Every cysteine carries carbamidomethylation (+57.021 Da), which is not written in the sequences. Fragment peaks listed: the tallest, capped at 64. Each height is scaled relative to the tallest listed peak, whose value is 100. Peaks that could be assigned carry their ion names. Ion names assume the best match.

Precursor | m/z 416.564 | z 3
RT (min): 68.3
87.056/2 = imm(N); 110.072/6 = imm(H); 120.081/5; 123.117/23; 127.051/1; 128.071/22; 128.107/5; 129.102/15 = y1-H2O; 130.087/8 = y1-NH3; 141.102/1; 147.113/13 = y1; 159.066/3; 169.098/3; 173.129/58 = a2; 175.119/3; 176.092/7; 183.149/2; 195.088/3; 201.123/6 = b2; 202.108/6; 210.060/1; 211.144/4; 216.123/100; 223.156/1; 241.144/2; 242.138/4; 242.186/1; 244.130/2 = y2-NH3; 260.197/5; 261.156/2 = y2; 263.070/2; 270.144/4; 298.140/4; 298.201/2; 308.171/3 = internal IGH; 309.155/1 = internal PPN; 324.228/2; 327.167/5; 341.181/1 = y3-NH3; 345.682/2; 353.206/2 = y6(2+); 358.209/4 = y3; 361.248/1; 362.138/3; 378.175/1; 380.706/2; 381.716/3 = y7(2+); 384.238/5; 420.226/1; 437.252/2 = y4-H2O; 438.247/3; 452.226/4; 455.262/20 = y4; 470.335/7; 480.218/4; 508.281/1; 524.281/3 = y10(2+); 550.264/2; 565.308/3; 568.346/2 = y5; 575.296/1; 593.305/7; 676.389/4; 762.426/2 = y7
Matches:
* SIGDIGHLPPNK 0.99
Mods: none | Formula: C55H90N16O17

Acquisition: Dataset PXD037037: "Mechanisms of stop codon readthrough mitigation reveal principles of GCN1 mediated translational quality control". The study's record names Caenorhabditis elegans and Homo sapiens. The proteins underwent trypsin digestion. Spectra were acquired by HCD fragmentation; the instrument was Q Exactive HF.